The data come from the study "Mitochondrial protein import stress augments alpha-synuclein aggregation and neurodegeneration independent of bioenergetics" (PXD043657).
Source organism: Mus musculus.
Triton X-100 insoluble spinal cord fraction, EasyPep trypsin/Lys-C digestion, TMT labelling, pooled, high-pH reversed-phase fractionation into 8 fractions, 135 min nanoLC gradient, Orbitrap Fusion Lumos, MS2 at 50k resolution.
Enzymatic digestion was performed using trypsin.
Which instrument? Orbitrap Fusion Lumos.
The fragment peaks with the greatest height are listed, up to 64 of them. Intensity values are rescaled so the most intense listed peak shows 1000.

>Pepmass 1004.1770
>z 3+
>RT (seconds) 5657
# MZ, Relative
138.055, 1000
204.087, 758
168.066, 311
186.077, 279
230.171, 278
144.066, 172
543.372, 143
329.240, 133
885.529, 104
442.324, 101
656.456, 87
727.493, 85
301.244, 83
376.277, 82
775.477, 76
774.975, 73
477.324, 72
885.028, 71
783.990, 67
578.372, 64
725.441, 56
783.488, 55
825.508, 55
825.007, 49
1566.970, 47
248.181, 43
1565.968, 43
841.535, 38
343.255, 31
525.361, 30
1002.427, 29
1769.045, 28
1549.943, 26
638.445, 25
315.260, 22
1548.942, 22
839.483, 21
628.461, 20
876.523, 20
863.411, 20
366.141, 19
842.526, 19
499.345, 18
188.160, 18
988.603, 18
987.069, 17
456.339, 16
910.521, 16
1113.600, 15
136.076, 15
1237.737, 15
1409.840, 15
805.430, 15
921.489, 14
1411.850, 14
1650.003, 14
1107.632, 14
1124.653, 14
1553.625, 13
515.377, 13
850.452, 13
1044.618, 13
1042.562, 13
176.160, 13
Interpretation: [+229.1629]-VLTLANFTTK[+229.1629], glycosylated (about 1445 Da of glycan, composition uncertain) (prob. 0.90)
Precursor neutral mass: 3009.509 Da
Fragment ions: 376.277 y1, 477.324 y2, 578.372 y3, 725.441 y4, 839.483 y5, 910.521 y6, 1124.653 y8, 1237.737 y9, 329.240 b1, 442.324 b2, 543.372 b3, 656.456 b4, 727.493 b5, 841.535 b6, 988.603 b7, 1107.632 y8-NH3, 525.361 b3-H2O, 638.445 b4-H2O, 301.244 a1, 515.377 a3, 628.461 a4, 138.055 HexNAc fragment, 144.066 HexNAc fragment, 168.066 HexNAc-2H2O, 186.077 HexNAc-H2O, 204.087 HexNAc, 366.141 HexHexNAc, 783.488 Y0++, 885.028 Y1++, 1565.968 Y0, 1769.045 Y1, 230.171 whole tag, 783.990 Y0++ isotope, 885.529 Y1++ isotope, 1566.970 Y0 isotope